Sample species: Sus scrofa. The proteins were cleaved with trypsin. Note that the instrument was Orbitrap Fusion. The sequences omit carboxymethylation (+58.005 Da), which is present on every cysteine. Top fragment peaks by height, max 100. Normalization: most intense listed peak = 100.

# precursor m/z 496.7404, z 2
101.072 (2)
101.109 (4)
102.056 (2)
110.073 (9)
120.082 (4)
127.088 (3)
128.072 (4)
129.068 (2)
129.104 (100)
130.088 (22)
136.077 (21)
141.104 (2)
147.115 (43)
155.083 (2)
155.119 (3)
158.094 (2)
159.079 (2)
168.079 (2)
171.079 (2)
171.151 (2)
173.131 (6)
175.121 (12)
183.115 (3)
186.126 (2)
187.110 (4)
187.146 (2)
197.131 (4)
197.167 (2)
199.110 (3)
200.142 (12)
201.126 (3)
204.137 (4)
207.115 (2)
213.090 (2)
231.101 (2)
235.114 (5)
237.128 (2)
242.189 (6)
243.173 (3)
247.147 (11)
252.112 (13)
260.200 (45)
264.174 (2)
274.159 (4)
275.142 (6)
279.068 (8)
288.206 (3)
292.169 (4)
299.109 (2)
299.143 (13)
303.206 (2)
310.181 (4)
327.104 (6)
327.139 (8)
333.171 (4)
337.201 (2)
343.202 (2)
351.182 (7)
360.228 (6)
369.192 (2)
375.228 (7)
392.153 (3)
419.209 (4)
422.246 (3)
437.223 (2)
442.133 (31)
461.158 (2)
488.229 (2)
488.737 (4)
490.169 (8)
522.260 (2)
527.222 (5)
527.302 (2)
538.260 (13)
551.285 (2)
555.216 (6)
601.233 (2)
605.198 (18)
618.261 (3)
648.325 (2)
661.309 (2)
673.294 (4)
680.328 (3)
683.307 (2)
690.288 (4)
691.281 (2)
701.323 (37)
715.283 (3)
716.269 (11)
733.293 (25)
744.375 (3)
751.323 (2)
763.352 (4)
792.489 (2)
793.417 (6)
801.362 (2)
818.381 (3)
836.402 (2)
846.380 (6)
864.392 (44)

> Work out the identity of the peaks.
147.115	y1
260.200	y2
375.228	y3
538.260	y4
701.323	y5
864.392	y6
292.169	b2
618.261	b4
733.293	b5
846.380	b6
129.104	y1-H2O
130.088	y1-NH3
242.189	y2-H2O
243.173	y2-NH3
274.159	b2-H2O
275.142	b2-NH3
437.223	b3-H2O
715.283	b5-H2O
716.269	b5-NH3
101.109	a1
264.174	a2
818.381	a6
488.229	prec-NH3²⁺
279.068	M(diox)D internal
299.109	YM(diox)-CO internal
299.143	YY-CO internal
327.104	YM(diox) internal
327.139	YY internal
392.153	M(diox)DL internal
442.133	YM(diox)D internal
490.169	YYM(diox) internal
555.216	YM(diox)DL internal
605.198	YYM(diox)D internal
136.077	imm Y

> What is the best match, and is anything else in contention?
KYYM(diox)DLK
Confidence in the match: probable